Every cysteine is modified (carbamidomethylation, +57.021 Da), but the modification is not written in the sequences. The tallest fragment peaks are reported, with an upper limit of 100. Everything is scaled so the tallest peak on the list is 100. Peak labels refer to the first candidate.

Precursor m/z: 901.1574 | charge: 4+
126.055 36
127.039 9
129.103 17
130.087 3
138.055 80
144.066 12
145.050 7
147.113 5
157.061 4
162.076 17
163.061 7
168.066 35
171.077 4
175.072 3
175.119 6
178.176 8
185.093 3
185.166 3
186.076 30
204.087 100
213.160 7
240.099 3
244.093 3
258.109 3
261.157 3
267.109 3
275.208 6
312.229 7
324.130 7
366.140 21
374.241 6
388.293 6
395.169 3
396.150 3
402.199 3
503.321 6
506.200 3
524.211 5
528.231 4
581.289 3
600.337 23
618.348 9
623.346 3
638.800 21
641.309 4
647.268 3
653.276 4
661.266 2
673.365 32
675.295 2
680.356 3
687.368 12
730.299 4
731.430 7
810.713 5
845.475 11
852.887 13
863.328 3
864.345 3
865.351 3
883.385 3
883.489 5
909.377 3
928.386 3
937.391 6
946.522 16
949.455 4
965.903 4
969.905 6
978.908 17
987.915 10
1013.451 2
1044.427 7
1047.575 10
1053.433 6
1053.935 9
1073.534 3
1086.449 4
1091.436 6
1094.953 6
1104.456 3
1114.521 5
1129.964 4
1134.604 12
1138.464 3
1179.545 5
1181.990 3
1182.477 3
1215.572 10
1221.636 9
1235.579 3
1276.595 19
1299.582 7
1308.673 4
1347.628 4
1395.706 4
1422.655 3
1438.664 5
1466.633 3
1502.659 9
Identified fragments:
147.113,y1
275.208,y2
388.293,y3
503.321,y4
618.348,y5
731.430,y6
845.475,y7
946.522,y8
1047.575,y9
1134.604,y10
1221.636,y11
1308.673,y12
1395.706,y13
258.109,b2
395.169,b3
524.211,b4
661.266,b5
863.328,b7
1091.436,b9
937.391,b17(2+)
987.915,b18(2+)
1053.433,b19(2+)
129.103,y1-H2O
130.087,y1-NH3
600.337,y5-H2O
240.099,b2-H2O
506.200,b4-H2O
366.140,b6-NH3(2+)
928.386,b17-H2O(2+)
978.908,b18-H2O(2+)
1044.427,b19-H2O(2+)
1094.953,b20-H2O(2+)
1138.464,b21-H2O(2+)
1181.990,b22-H2O(2+)
1182.477,b22-NH3(2+)
1053.935,b19(2+) M+1
Interpretation: EQHQ(deam)HSDLDSNQTHSAGTMTSSSSTTNIDDLKK (prob. 0.95)
PTMs: deamidation on Q4 | Molecular formula: C143H229N45O62S | Calculated monoisotopic mass: 3600.5870 Da | Precursor error: +3.7 ppm | Explained intensity: 30% | Backbone bonds with an ion: 22 of 32 | From protein: Cytoskeleton-associated protein 5 (Ckap5, A2AGT5) | Observed mass: 3600.600 Da | Order not fixed by the main ion series: E1-Q2, S6-D7, L8-D9, S10-G17

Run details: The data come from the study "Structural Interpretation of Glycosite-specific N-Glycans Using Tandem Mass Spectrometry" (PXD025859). Sample conditions: organism: Mus musculus; material: brain; treatment: sialidase. Proteins were digested with trypsin. The mass spectrometer used was Orbitrap Fusion Lumos, with HCD as the fragmentation method.